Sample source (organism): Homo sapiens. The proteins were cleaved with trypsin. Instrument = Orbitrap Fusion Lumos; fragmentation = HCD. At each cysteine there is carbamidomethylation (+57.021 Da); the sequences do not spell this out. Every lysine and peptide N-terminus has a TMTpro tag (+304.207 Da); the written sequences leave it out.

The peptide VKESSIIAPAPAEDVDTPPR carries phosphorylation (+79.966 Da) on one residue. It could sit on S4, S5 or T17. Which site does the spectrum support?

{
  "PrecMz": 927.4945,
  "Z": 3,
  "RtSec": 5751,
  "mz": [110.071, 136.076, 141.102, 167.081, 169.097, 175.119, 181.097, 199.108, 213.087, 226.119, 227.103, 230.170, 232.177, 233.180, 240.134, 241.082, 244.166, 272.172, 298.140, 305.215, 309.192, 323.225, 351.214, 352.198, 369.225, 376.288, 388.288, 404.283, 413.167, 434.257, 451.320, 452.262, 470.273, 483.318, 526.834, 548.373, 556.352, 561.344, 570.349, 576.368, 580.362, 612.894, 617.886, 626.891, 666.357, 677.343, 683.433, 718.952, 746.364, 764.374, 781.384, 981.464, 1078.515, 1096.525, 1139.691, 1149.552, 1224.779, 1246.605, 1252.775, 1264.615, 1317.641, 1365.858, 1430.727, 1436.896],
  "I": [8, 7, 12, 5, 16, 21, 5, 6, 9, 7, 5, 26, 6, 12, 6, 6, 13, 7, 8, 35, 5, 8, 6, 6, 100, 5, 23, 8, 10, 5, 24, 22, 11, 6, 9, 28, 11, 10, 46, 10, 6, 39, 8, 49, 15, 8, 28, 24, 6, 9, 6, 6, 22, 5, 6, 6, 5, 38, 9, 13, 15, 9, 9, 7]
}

T17 is the site: VKESSIIAPAPAEDVDT[+79.9663]PPR. T17 accounts for b5 2+ at 570.349, b6 2+ at 626.891 and b7 2+ at 683.433, which S5 cannot do. When tested against b5 2+ at 570.349, b6 2+ at 626.891 and b7 2+ at 683.433, the placement at T17 holds and the placement at S4 does not.

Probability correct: 0.99
Fragment annotation:
y1: 175.119
y2: 272.172
y3: 369.225
b1: 404.283
b3 2+: 483.318
b4 2+: 526.834
b5: 1139.691
b5 2+: 570.349
b6: 1252.775
b6 2+: 626.891
b7: 1365.858
b7 2+: 683.433
b8: 1436.896
b8 2+: 718.952
y3-H2O: 351.214
y3-NH3: 352.198
y4-H3PO4: 452.262
y6-H3PO4: 666.357
y7-H3PO4: 781.384
y9-H3PO4: 981.464
y10-H3PO4: 1078.515
y11-H3PO4: 1149.552
y12-H3PO4: 1246.605
y13-H3PO4: 1317.641
y14-H3PO4: 1430.727
b5-H2O 2+: 561.344
b6-H2O 2+: 617.886
a1: 376.288
a6: 1224.779
int. AP-CO: 141.102
int. AP: 169.097
int. APA: 240.134
int. PAE: 298.140
int. PAED: 413.167
tag ion: 305.215